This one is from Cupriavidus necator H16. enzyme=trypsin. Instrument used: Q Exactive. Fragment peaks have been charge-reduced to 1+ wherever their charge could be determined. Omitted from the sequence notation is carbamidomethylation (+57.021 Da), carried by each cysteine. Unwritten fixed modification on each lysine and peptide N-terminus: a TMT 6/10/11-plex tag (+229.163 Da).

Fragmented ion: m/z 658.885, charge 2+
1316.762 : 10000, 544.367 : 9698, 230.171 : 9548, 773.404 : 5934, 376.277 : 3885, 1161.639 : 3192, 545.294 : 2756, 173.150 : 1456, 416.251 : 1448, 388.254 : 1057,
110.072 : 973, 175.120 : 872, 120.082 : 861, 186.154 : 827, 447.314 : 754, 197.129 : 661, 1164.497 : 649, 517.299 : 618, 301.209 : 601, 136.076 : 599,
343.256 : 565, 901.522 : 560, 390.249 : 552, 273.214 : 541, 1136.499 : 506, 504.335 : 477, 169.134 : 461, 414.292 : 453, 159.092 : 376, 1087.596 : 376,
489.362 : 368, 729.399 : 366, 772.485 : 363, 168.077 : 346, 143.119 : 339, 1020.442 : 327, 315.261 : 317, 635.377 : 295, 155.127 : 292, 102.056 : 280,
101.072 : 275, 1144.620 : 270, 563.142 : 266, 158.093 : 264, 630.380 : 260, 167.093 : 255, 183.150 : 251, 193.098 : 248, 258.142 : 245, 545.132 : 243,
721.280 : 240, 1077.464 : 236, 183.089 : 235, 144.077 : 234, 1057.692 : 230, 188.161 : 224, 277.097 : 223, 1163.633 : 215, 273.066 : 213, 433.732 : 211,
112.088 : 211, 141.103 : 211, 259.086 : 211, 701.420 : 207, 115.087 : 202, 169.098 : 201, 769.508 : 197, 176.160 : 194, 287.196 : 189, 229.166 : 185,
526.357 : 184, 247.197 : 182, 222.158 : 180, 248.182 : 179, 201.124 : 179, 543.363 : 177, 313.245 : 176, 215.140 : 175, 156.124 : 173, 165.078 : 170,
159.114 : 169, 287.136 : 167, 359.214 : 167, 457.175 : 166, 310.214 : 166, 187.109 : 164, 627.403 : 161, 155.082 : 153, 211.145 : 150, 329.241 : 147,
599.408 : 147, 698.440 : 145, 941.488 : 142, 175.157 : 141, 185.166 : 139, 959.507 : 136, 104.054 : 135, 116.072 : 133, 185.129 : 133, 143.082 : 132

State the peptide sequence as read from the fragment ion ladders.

The uncharged mass of the precursor at m/z 658.885 (2+) is 1315.755 Da.

From a start of water plus a proton (19.018), the y ions read from the C-terminal end:
y1 376.277: +357.259 = K(+229.16)
y2 447.314: +71.037 = A
y3 544.367: +97.053 = P
y5 772.485: +228.118 = maybe D + L/I, or E + V; order not shown
y6 901.522: +129.037 = E
Going from the last y ion to the whole peptide (MH+): 415.24 = W with the terminal +229.16

Stepping through the b ions from the N-terminus, beginning from a proton (1.007):
b1 416.251: +415.244 = W with the terminal +229.16
b2 545.294: +129.043 = E
b4 773.404: +228.110 = maybe D + L/I, or E + V, or M + P; order not shown
b6 941.488: +168.084 = maybe A + P; order not shown
From the final b ion to the full peptide (MH+, water subtracted): 357.26 = K(+229.16)

So far the sequence reads WE[gap 228.110]PAK, with masses in place of the unread parts.

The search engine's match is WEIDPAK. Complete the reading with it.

ID accounts for the 228.110 gap (calc. 228.111).
The peptide's calculated mass is 1315.754 Da.

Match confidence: 90%
Ions assigned:
m/z 102.056: Imm-E
m/z 159.092: Imm-W
m/z 230.171: tag ion
m/z 376.277: y1
m/z 388.254: a1
m/z 416.251: b1
m/z 447.314: y2
m/z 517.299: a2
m/z 526.357: y3-H2O
m/z 544.367: y3
m/z 545.294: b2
m/z 630.380: a3
m/z 772.485: y5
m/z 773.404: b4
m/z 901.522: y6
m/z 941.488: b6
m/z 1316.762: precursor